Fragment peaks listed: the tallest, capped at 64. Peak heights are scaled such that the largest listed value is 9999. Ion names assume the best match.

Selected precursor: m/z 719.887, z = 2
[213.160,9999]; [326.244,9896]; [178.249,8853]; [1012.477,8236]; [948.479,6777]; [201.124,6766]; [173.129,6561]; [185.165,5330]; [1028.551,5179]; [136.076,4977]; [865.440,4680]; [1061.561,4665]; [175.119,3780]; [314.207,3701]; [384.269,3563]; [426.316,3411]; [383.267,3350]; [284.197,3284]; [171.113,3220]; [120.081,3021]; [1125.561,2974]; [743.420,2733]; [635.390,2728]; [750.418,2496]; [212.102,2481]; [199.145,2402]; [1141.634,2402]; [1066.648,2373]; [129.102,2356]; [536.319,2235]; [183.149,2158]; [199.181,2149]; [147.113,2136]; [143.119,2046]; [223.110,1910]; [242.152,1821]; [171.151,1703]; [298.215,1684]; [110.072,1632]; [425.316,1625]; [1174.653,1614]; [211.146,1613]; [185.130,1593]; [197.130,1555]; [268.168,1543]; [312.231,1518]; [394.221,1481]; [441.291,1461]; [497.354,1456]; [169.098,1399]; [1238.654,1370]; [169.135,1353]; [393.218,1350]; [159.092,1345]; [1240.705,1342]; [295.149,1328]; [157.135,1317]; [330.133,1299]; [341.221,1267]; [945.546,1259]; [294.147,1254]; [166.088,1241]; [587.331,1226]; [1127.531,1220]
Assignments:
- y(1), 175.119
- y(4), 536.319
- y(5), 635.390
- y(6), 750.418
- y(7), 865.440
- y(8), 1012.477
- y(9), 1125.561
- y(10), 1238.654
- b(2), 201.124
- b(3), 314.207
- y(8)-CH4SO, 948.479
- y(9)-CH4SO, 1061.561
- y(10)-CH4SO, 1174.653
- a(2), 173.129
- int. DDV, 330.133
- immonium F, 120.081
Leading candidate: SLLIM[+15.9949]DDVFLTR - 99%
Mods: oxidation on M5
Calculated mass: 1437.7538 Da
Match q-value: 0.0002
Residues the ladder does not order: S1-L2, F9-T11

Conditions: Species of origin: Moorella thermoacetica ATCC 39073. Conditions of this sample: strain: ATCC 39073. Digest: trypsin. Fragment spectra were generated by HCD and measured on Orbitrap Fusion Lumos.